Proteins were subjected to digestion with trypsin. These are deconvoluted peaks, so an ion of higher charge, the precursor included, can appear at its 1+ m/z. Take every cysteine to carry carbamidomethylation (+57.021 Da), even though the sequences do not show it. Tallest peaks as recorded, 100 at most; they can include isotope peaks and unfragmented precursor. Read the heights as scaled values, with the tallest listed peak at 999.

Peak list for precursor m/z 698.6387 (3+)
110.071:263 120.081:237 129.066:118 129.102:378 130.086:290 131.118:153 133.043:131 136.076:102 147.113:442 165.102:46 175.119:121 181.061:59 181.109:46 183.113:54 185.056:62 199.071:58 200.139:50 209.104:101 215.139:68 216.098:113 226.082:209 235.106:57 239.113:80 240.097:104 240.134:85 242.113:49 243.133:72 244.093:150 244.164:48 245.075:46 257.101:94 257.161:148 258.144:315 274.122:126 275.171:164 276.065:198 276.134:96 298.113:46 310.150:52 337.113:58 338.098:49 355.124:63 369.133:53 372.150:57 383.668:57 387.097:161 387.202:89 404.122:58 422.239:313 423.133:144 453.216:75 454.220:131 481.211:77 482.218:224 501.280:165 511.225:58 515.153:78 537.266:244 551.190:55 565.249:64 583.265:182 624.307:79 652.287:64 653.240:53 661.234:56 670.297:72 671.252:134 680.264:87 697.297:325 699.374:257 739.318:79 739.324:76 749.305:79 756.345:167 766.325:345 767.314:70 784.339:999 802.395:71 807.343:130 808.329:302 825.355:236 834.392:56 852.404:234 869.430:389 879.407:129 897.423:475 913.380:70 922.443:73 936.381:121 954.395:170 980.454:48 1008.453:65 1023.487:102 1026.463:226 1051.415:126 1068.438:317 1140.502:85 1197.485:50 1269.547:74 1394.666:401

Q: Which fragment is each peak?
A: 147.11 [y1]; 275.17 [y2]; 422.24 [y3]; 537.27 [y4]; 825.36 [y6]; 954.40 [y7]; 1068.44 [y8]; 1197.49 [y9]; 274.12 [b2]; 482.22 [b4]; 583.27 [b5]; 670.30 [b6]; 784.34 [b7]; 897.42 [b8]; 1026.46 [b9]; 1140.50 [b10]; 1269.55 [b11]; 129.10 [y1-H2O]; 130.09 [y1-NH3]; 257.16 [y2-H2O]; 258.14 [y2-NH3]; 680.26 [y5-NH3]; 807.34 [y6-H2O]; 808.33 [y6-NH3]; 936.38 [y7-H2O]; 1051.42 [y8-NH3]; 565.25 [b5-H2O]; 652.29 [b6-H2O]; 766.33 [b7-H2O]; 767.31 [b7-NH3]; 383.67 [b7-H2O^2]; 879.41 [b8-H2O]; 1008.45 [b9-H2O]; 454.22 [a4]; 756.35 [a7]; 869.43 [a8]; 181.11 [internal AH-CO]; 209.10 [internal AH]; 215.14 [internal LE-CO]; 216.10 [internal EN-CO]; 226.08 [internal EN-H2O]; 239.11 [internal HT]; 243.13 [internal LE]; 244.09 [internal EN]; 276.07 [internal CD]; 276.13 [internal FQ]; 310.15 [internal AHT]; 369.13 [internal CAH]; 372.15 [internal NEQ]; 404.12 [internal QCD]; 423.13 [internal CDF]; 551.19 [internal QCDF]; 110.07 [Imm-H]; 120.08 [Imm-F]; 133.04 [Imm-C(cam)]

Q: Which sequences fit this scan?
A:
- LCAHTSNLENEQCDFQK: 99%

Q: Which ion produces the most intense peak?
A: Assignment for m/z 784.339: b7, i.e. the first 7 residues (LCAHTSN), charge 1+.

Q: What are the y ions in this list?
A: y1, y2, y3, y4, y6, y7, y8 and y9.

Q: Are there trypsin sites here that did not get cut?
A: The peptide contains none.